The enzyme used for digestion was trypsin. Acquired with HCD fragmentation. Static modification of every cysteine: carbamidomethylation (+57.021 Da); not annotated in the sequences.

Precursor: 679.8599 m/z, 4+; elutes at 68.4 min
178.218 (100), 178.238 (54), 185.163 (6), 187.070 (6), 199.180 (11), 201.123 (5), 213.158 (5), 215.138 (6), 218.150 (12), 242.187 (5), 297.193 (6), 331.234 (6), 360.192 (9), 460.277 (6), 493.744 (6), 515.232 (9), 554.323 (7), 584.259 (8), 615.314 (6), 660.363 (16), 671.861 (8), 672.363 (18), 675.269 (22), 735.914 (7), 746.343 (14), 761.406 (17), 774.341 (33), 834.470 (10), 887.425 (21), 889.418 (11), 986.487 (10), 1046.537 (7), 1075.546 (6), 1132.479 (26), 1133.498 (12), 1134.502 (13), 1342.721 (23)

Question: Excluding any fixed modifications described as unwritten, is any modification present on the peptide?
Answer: Yes, record oxidation on M9.

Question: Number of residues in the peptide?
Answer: 24 amino acid residues.

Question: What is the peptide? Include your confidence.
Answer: RPTCCVLVM[Oxidation]LKPAKGDLTAEELAK
P(correct): 0.99

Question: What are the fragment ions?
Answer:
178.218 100 n/a
178.238 54 n/a
185.163 6 n/a
187.070 6 n/a
199.180 11 n/a
201.123 5 y2-NH3
213.158 5 n/a
215.138 6 n/a
218.150 12 y2
242.187 5 n/a
297.193 6 int. KPA
331.234 6 y3
360.192 9 int. LVM[Oxidation]
460.277 6 y4
493.744 6 b8^2+
515.232 9 b4
554.323 7 n/a
584.259 8 n/a
615.314 6 n/a
660.363 16 y6
671.861 8 y13^2+
672.363 18 n/a
675.269 22 b5
735.914 7 y14^2+
746.343 14 a6
761.406 17 y7
774.341 33 b6
834.470 10 n/a
887.425 21 b7
889.418 11 n/a
986.487 10 b8
1046.537 7 y10
1075.546 6 n/a
1132.479 26 n/a
1133.498 12 n/a
1134.502 13 n/a
1342.721 23 y13